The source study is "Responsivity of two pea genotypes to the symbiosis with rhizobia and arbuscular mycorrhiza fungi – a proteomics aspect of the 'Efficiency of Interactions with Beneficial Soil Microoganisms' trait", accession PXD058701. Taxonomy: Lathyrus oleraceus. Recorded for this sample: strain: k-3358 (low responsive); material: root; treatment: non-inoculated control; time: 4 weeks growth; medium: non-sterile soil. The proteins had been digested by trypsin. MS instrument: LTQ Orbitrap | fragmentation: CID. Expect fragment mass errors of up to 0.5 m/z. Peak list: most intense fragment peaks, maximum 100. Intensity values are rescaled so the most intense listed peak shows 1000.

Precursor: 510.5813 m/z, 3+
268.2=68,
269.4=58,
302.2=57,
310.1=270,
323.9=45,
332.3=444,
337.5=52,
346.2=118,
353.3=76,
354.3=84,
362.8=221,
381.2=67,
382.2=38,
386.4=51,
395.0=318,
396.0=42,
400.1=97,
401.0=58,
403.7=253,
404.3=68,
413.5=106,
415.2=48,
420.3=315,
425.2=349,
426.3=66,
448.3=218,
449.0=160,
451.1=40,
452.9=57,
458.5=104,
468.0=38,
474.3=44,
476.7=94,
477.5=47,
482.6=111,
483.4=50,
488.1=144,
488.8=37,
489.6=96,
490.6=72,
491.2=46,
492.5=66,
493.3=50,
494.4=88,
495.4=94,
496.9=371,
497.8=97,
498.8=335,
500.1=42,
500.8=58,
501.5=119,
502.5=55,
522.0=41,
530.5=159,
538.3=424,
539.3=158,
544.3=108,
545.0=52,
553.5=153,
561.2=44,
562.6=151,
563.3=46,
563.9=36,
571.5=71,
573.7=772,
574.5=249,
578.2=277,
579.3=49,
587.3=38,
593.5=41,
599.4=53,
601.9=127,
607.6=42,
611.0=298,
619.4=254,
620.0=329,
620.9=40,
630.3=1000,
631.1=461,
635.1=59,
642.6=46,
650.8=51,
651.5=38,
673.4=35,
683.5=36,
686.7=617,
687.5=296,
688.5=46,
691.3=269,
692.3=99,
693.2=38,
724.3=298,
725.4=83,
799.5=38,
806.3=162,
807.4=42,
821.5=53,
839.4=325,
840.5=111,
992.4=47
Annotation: y2 +YK at 310.1, y3 +D at 425.2, y4 +I at 538.3, y5 +W at 724.3, y5^2 at 362.8, y6 +D at 839.4, y6^2 at 420.3, y7^2 +I at 476.7, y10^2 +KGY at 650.8, b4 at 415.2, b5 +Y at 578.2, b6 +I at 691.3, b6^2 at 346.2, b7 +D at 806.3, b7^2 at 403.7, b8 +W at 992.4, b8^2 at 496.9, b9^2 +I at 553.5, b10^2 +D at 611.0, b5-NH3 at 561.2, b9-H2O^2 at 544.3, b10-H2O^2 at 601.9, y3 iso1 at 426.3, y4 iso1 at 539.3, b5 iso1 at 579.3, y5 iso1 at 725.4, b7 iso1 at 807.4, y6 iso1 at 840.5
First choice: DNKGYIDWIDYK
P(correct): 99%
Theoretical neutral mass: 1528.7198 Da
Explained intensity: 36%
Backbone bonds with an ion: 8 of 11
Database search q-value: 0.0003
Residues the ladder does not order: D1-N2, K3-G4, Y11-K12